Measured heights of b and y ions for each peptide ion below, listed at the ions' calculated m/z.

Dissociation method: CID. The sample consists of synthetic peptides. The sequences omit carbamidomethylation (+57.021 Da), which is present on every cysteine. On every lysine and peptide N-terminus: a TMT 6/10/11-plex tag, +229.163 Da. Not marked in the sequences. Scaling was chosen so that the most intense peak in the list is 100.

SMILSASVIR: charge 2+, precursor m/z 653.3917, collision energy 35
273.174,1 (y5(2+))
288.203,6 (y2)
317.202,42 (b1)
387.271,5 (y3)
429.774,9 (y8(2+))
448.243,65 (b2)
474.303,13 (y4)
495.294,2 (y9(2+))
545.341,22 (y5)
561.327,100 (b3)
632.373,73 (y6)
674.411,82 (b4)
745.457,97 (y7)
761.443,35 (b5)
832.480,26 (b6)
858.541,76 (y8)
919.512,51 (b7)
989.581,75 (y9)
1018.580,37 (b8)
1131.665,80 (b9)

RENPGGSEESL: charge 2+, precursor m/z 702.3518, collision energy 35
219.134,2 (y2)
386.271,14 (b1)
392.219,8 (b5(2+))
420.730,6 (b6(2+))
464.246,14 (b7(2+))
515.314,44 (b2)
528.767,58 (b8(2+))
593.289,100 (b9(2+))
621.273,4 (y6)
629.357,54 (b3)
636.805,78 (b10(2+))
678.294,6 (y7)
726.410,2 (b4)
775.347,44 (y8)
783.431,6 (b5)
840.453,6 (b6)
889.390,8 (y9)
927.485,4 (b7)
1056.527,10 (b8)
1185.570,8 (b9)